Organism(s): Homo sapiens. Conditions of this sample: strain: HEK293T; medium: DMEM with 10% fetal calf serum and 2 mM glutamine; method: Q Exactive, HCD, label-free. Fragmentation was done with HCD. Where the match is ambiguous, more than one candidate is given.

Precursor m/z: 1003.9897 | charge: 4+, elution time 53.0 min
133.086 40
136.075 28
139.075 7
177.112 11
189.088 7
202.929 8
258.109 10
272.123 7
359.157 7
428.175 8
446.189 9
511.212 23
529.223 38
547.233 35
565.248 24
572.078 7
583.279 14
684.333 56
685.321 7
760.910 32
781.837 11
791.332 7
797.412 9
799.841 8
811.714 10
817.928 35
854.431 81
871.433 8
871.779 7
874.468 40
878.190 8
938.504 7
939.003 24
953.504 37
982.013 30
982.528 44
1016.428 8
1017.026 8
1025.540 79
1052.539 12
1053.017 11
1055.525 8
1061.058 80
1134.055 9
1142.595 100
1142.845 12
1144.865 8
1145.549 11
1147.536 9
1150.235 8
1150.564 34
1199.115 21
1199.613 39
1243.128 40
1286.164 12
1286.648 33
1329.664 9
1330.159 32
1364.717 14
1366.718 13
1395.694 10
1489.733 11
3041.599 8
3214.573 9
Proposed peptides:
1) TSSSTTPSSSLSTMSSSLYASSQLNRPNSLVGITSAYSR | firm, 99%
Mods: none | Formula: C166H274N48O65S | Calculated monoisotopic mass: 4011.9331 Da | Precursor error: -0.9 ppm | Backbone bonds with an ion: 19 of 38 | Protein's organism: Homo sapiens | Precursor neutral mass: 4011.930 Da
Annotated peaks:
133.086 40 none
136.075 28 Imm-Y
139.075 7 none
177.112 11 none
189.088 7 b2
202.929 8 none
258.109 10 b3-18
272.123 7 internal PSS
359.157 7 internal PSSS
428.175 8 none
446.189 9 b5-18
511.212 23 none
529.223 38 none
547.233 35 b6-18
565.248 24 b6
572.078 7 none
583.279 14 y5
684.333 56 y6
685.321 7 none
760.910 32 y14^2
781.837 11 none
791.332 7 none
797.412 9 y7
799.841 8 none
811.714 10 none
817.928 35 y15^2
854.431 81 y8
871.433 8 none
871.779 7 none
874.468 40 y16^2
878.190 8 none
938.504 7 y17^2
939.003 24 none
953.504 37 y9
982.013 30 y18^2
982.528 44 none
1016.428 8 none
1017.026 8 y19-17^2
1025.540 79 y19^2
1052.539 12 y20-17^2
1053.017 11 none
1055.525 8 none
1061.058 80 y20^2
1134.055 9 y21-17^2
1142.595 100 y21^2
1142.845 12 none
1144.865 8 none
1145.549 11 none
1147.536 9 none
1150.235 8 y33^3
1150.564 34 none
1199.115 21 y22^2
1199.613 39 y22^2 isotope
1243.128 40 none
1286.164 12 y24^2
1286.648 33 none
1329.664 9 y25^2
1330.159 32 none
1364.717 14 y13
1366.718 13 none
1395.694 10 none
1489.733 11 none
3041.599 8 none
3214.573 9 none